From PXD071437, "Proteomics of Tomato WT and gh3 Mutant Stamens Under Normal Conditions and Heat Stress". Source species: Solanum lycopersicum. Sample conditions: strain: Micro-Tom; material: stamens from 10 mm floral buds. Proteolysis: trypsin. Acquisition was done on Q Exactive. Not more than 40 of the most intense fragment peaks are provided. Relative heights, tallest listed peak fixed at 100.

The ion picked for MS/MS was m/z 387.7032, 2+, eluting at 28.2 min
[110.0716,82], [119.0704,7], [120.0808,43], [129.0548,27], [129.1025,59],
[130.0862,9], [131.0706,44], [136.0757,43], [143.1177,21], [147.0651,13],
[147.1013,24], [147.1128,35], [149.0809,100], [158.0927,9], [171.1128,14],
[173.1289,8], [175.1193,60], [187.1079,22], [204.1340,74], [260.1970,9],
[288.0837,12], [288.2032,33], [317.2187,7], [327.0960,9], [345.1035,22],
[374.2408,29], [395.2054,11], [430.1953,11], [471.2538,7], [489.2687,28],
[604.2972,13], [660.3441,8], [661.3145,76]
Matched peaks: 147.1128 is y1 +K | 204.1340 is y2 +G | 317.2187 is y3 +I | 374.2408 is y4 +G | 489.2687 is y5 +D | 604.2972 is y6 +D | 661.3145 is y7 +G | 171.1128 is b2 +LG | 129.1025 is y1-H2O | 130.0862 is y1-NH3 | 187.1079 is y2-NH3 | 471.2538 is y5-H2O | 143.1177 is a2 | 288.0837 is int. GDD | 345.1035 is int. GDDG
Best candidate: LGDDGIGK - high
Error: -0.1 ppm; Matched intensity: 44%; Source protein: Uncharacterized protein (LOC101249173, A0A3Q7GEQ5); Protein positions: 150-157; Species: Solanum lycopersicum